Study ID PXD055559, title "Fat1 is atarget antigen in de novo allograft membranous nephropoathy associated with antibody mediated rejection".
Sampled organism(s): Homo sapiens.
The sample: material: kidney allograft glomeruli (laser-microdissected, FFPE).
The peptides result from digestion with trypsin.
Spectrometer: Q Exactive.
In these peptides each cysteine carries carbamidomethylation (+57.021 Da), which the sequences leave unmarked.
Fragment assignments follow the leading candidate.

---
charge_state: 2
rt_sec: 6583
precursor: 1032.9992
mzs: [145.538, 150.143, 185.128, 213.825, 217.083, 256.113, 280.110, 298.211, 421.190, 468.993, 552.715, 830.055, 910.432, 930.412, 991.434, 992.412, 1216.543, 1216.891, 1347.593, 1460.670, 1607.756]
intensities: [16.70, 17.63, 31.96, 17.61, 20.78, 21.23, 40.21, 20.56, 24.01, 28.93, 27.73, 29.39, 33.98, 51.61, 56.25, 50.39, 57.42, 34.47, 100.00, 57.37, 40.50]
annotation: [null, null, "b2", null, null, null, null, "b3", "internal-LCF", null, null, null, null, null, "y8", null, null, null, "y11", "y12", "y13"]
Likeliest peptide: ALLCFLDQLEDEDVQTR (90%)
Precursor mass error: +0.2 ppm
Matched intensity: 42%
From protein: Rho family-interacting cell polarization regulator 1 (RIPOR1, Q6ZS17)
Position in protein: 1134-1150
Species: Homo sapiens